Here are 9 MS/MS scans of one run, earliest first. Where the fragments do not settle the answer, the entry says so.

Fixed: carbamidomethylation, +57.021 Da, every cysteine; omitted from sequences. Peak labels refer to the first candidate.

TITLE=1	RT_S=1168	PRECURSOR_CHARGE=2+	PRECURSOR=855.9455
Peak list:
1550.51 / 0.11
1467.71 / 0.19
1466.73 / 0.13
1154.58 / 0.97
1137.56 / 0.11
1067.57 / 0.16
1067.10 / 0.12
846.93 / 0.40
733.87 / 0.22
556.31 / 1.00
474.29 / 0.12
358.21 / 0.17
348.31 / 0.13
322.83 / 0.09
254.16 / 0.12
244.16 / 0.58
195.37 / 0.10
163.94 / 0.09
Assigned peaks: nothing assigned
Top hit: unknown

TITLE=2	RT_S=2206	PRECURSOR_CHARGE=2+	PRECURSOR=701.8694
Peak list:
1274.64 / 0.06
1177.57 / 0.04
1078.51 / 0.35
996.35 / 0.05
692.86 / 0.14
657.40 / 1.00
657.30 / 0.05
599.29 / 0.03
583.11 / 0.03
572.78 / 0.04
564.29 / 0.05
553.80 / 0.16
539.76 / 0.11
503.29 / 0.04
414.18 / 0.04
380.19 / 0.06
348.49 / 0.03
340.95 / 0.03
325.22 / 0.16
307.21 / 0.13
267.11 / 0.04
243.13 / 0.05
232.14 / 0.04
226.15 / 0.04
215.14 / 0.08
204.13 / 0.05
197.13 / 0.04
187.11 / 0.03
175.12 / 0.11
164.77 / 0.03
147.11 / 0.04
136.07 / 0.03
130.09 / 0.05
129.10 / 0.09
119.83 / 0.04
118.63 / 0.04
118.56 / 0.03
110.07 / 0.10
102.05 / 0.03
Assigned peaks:
175.12: y1 +R
1078.51: y10
539.76: y10^2+
1274.64: y12 +PV
226.15: b2 +KP
325.22: b3 +V
307.21: b3-H2O
692.86: prec-H2O^2+
102.05: E immonium
136.07: Y immonium
Top hit: KPVPTGDVYEAAR
Match confidence: 75%
Could also be: n/a

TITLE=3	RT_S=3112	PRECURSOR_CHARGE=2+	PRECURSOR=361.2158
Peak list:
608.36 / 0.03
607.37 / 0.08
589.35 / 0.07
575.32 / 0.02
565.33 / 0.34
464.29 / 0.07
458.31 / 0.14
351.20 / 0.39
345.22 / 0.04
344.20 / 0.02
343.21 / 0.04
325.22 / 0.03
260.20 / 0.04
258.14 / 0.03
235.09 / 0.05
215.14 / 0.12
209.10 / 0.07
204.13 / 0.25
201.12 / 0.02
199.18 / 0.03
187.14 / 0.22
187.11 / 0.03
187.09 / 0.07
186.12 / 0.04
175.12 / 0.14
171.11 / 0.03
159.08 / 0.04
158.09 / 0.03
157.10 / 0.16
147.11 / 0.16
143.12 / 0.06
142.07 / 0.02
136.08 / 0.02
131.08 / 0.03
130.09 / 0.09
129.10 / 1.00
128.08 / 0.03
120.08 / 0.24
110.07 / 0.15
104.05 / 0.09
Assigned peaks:
147.11: y1 +K
204.13: y2 +G
351.20: y3 +F
464.29: y4 +L
565.33: y5 +T
157.10: b2 +GV
258.14: b3 +T
575.32: b6 +LFG
130.09: y1-NH3
186.12: y2-H2O
187.11: y2-NH3
129.10: a2
187.14: TL-CO internal
201.12: VT internal
215.14: TL internal
120.08: F immonium
Top hit: GVTLFGK
Match confidence: 75%
Could also be: n/a

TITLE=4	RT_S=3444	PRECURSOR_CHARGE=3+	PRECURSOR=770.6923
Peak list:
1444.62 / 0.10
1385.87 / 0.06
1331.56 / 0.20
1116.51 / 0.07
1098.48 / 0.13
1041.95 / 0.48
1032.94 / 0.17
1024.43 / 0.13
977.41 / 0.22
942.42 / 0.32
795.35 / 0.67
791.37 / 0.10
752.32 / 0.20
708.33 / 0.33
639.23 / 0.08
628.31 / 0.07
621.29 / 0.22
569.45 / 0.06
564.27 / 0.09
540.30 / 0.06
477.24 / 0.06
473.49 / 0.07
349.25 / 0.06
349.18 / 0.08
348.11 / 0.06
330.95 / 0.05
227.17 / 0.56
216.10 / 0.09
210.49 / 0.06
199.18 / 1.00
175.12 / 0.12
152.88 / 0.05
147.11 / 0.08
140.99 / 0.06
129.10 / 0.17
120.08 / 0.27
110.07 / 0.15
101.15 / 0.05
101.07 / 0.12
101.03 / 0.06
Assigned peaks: nothing assigned
Top hit: unidentified
Several fragments fit a peptide of similar m/z: LLEGEDAHLSSSQFSSGSQSSR [z=3] - y1 175.12, b2 227.17, y3 349.18, y4 477.24, y6 621.29, y7 708.33, y8 795.35

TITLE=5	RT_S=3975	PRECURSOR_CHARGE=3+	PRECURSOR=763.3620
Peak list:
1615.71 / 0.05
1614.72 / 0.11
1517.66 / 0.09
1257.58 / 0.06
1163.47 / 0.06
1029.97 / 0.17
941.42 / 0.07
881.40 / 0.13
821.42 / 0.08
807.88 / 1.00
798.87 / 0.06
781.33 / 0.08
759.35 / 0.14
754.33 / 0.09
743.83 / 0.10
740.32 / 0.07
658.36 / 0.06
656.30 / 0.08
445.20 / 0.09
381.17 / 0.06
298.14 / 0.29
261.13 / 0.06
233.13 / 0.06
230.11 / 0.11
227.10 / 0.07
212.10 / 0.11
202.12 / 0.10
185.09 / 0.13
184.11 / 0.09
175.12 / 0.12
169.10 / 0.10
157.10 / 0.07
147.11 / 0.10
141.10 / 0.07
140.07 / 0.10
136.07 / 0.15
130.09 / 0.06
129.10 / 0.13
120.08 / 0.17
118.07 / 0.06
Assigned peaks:
147.11: y1 +K
658.36: y6
821.42: y7 +Y
1257.58: y11
759.35: y13^2+ +PY
1614.72: y14 +P
807.88: y14^2+
881.40: y15^2+ +F
1029.97: y18^2+ +PAE
230.11: b2 +QT
129.10: y1-H2O
130.09: y1-NH3
798.87: y14-H2O^2+
212.10: b2-H2O
381.17: b4-NH3
656.30: b6-H2O
754.33: b7-NH3
202.12: a2
141.10: PA-CO internal
157.10: PS-CO internal
169.10: PA internal
185.09: PS internal
298.14: PAE internal
445.20: PAEF internal
120.08: F immonium
136.07: Y immonium
Top hit: QTPAEFPPYGDTYYGRPSNK
Match confidence: 90%
Could also be: n/a
Bond coverage: 8 of 19

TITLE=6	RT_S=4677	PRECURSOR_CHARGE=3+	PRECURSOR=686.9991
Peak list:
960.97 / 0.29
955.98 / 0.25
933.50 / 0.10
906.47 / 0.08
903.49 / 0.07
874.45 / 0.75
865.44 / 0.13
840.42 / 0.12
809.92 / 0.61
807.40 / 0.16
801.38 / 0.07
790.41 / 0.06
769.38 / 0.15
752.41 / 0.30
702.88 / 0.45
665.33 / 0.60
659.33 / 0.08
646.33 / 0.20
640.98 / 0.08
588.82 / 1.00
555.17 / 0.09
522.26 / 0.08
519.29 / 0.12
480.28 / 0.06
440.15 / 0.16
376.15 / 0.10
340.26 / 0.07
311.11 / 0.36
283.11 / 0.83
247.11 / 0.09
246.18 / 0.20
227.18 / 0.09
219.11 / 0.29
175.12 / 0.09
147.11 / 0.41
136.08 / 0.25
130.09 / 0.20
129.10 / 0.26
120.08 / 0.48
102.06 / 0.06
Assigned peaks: nothing assigned
Top hit: unassigned

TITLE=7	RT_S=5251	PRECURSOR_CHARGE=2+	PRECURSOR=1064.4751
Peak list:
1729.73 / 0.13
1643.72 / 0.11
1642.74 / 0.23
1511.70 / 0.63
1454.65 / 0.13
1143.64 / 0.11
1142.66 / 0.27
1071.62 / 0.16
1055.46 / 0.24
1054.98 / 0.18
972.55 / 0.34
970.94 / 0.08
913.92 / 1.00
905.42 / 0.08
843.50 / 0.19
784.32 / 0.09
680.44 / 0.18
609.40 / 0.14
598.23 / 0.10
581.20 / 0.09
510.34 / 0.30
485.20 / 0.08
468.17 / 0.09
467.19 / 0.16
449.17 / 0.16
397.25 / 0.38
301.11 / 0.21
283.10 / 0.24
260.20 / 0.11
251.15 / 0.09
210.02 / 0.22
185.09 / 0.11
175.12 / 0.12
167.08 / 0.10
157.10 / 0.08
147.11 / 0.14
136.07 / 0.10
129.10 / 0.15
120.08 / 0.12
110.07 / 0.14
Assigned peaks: nothing assigned
Top hit: unidentified

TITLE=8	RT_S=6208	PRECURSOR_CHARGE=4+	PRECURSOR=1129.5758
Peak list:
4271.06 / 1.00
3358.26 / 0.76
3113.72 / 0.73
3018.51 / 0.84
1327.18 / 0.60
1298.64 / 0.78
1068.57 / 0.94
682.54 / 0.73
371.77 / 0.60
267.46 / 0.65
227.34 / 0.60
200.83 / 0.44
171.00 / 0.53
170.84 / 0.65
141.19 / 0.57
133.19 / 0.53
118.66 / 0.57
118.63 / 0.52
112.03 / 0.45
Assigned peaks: nothing assigned
Top hit: no peptide assigned

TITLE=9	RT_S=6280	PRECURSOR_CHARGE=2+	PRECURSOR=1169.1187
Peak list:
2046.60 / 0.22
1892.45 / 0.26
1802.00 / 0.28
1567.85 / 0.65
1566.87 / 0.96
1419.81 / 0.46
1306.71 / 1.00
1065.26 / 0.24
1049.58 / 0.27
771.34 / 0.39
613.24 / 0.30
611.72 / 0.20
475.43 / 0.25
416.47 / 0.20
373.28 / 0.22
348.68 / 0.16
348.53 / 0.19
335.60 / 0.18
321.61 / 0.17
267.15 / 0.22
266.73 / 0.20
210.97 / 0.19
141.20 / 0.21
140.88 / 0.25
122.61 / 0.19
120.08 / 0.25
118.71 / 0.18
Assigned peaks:
1049.58: y9
1306.71: y12 +GSL
1419.81: y13 +I
1566.87: y14 +F
771.34: b7
120.08: F immonium
Top hit: DLEDANIFIGSLIFVEELATK
Match confidence: 60%
Could also be: n/a

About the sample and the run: This one is from Marchantia polymorpha. The sample: run type: fraction series; material: thallus with rhizoids; pooled conditions: Tak-1, Tak-2, Mpfer-1, Mpmri-1; extract: strong cation exchange fractionation; fraction: SCX fraction 8. Proteins were subjected to digestion with trypsin. Fragmentation by HCD; spectra measured on Q Exactive Plus.